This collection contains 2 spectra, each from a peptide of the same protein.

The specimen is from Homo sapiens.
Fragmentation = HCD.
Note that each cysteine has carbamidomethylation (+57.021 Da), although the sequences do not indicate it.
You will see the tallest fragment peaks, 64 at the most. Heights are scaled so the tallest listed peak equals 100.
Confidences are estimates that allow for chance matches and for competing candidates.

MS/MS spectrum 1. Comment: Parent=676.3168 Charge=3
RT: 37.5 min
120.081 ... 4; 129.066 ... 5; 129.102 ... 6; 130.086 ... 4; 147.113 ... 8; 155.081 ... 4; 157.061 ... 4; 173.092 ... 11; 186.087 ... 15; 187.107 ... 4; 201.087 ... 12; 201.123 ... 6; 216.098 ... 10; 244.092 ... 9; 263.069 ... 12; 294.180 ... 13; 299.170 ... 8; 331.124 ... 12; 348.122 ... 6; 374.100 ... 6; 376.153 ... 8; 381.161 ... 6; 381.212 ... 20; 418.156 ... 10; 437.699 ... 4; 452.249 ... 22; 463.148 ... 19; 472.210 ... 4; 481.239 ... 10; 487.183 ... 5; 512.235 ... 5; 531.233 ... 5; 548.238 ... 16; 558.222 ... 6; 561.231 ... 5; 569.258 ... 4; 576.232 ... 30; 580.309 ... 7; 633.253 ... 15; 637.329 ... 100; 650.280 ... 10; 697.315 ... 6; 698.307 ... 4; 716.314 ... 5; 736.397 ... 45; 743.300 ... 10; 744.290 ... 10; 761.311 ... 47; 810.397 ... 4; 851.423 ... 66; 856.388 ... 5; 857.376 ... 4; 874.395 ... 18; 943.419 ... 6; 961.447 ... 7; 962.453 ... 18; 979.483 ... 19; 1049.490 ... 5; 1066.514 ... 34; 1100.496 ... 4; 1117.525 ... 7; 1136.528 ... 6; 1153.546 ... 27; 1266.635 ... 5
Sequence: AEM(+15.99)DLGQLSSQDVGQASFK
Match confidence: confident, 99%
Fragment assignments: [(120.081, "imm F"), (129.102, "y1-H2O"), (130.086, "y1-NH3"), (147.113, "y1"), (173.092, "a2"), (186.087, "internal GQ"), (201.087, "b2"), (201.123, "internal LS"), (216.098, "internal SQ"), (244.092, "internal QD"), (263.069, "internal M(+15.99)D"), (294.180, "y2"), (299.170, "internal LGQ"), (331.124, "internal SQD"), (348.122, "b3"), (376.153, "internal M(+15.99)DL"), (381.212, "y3"), (418.156, "internal SSQD"), (452.249, "y4"), (463.148, "b4"), (481.239, "y9-H2O++"), (512.235, "b5-CH4SO"), (548.238, "a5"), (558.222, "b5-H2O"), (569.258, "b6-CH4SO"), (576.232, "b5"), (580.309, "y5"), (633.253, "b6"), (637.329, "y6"), (697.315, "b7-CH4SO"), (736.397, "y7"), (743.300, "b7-H2O"), (744.290, "b7-NH3"), (761.311, "b7"), (810.397, "b8-CH4SO"), (851.423, "y8"), (856.388, "b8-H2O"), (857.376, "b8-NH3"), (874.395, "b8"), (943.419, "b9-H2O"), (962.453, "y9-NH3"), (979.483, "y9"), (1049.490, "y10-NH3"), (1066.514, "y10"), (1136.528, "y11-NH3"), (1153.546, "y11"), (1266.635, "y12")]

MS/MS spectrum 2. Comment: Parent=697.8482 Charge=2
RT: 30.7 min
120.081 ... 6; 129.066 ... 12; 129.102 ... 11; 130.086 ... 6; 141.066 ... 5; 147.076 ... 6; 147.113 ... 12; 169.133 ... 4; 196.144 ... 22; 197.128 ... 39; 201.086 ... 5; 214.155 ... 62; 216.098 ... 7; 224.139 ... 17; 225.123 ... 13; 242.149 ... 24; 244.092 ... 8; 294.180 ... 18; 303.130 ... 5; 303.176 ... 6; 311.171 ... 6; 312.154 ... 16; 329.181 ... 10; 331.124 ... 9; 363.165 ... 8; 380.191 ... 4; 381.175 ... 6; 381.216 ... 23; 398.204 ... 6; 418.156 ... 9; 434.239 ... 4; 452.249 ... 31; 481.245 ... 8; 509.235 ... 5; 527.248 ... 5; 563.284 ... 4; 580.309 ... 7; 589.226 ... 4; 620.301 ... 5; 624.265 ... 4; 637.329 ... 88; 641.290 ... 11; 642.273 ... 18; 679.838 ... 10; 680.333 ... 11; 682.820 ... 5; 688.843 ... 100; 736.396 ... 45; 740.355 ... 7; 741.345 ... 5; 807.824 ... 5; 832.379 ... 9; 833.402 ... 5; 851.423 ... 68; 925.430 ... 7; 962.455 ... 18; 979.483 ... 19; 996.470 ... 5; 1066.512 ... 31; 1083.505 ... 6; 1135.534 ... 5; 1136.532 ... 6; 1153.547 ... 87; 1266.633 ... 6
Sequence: QLSSQDVGQASFK
Match confidence: confident, 99%
Fragment assignments: [(120.081, "imm F"), (129.102, "y1-H2O"), (130.086, "y1-NH3"), (147.113, "y1"), (214.155, "a2"), (216.098, "internal SQ"), (224.139, "b2-H2O"), (225.123, "b2-NH3"), (242.149, "b2"), (244.092, "internal QD"), (294.180, "y2"), (303.130, "internal SSQ"), (311.171, "b3-H2O"), (312.154, "b3-NH3"), (329.181, "b3"), (331.124, "internal SQD"), (381.216, "y3"), (398.204, "b4-H2O"), (418.156, "internal SSQD"), (434.239, "y4-H2O"), (452.249, "y4"), (527.248, "b5-NH3"), (563.284, "y5-NH3"), (580.309, "y5"), (620.301, "y6-NH3"), (637.329, "y6"), (641.290, "b6-H2O"), (642.273, "b6-NH3"), (688.843, "p-H2O++"), (736.396, "y7"), (740.355, "b7-H2O"), (741.345, "b7-NH3"), (851.423, "y8"), (925.430, "b9-H2O"), (962.455, "y9-NH3"), (979.483, "y9"), (996.470, "b10-H2O"), (1066.512, "y10"), (1083.505, "b11-H2O"), (1135.534, "y11-H2O"), (1136.532, "y11-H2O M+1"), (1153.547, "y11"), (1266.633, "y12")]

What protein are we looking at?
tRNA (adenine(37)-N6)-methyltransferase (TRMO, Q9BU70).

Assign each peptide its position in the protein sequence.
AEMDLGQLSSQDVGQASFK (345-363), QLSSQDVGQASFK (351-363).

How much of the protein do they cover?
The peptides include 19 of the 441 residues of the protein (4%).